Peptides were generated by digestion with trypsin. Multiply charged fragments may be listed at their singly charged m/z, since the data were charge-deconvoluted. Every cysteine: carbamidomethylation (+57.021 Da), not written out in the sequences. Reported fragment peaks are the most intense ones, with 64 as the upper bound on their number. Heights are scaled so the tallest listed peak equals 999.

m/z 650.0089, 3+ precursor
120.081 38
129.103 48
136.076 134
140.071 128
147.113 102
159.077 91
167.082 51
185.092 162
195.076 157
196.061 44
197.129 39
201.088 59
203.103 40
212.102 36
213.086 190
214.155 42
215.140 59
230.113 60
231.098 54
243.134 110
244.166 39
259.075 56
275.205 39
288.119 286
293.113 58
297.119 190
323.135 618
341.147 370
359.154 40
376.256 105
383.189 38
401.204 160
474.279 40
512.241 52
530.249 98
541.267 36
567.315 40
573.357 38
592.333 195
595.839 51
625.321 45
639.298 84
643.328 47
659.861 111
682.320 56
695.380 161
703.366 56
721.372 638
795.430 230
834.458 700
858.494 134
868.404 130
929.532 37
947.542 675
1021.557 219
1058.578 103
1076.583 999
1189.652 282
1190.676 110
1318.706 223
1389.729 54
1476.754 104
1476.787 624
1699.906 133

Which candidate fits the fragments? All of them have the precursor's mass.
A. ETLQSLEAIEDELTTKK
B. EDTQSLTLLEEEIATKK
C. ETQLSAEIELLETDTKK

C, which is ETQLSAEIELLETDTKK.

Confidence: confident, 99%
Interpreted peaks: y1-H2O = 129.103 | y1 = 147.113 | internal SA = 159.077 | internal AE = 201.088 | a2 = 203.103 | internal TQ-H2O = 212.102 | b2-H2O = 213.086 | internal EI-CO = 215.140 | internal TQ = 230.113 | b2 = 231.098 | internal EI = 243.134 | y2 = 275.205 | internal SAE = 288.119 | b3-H2O = 341.147 | b3 = 359.154 | y3 = 376.256 | internal LSAE = 401.204 | y8 2+ = 474.279 | b5-H2O = 541.267 | y5 = 592.333 | y11 2+ = 659.861 | y12 2+ = 695.380 | y6-H2O = 703.366 | y6 = 721.372 | y14 2+ = 795.430 | y7 = 834.458 | y8-H2O = 929.532 | y8 = 947.542 | y9-H2O = 1058.578 | y9 = 1076.583 | y10 = 1189.652 | y11 = 1318.706 | y12 = 1389.729 | y13 = 1476.787 | y15-H2O = 1699.906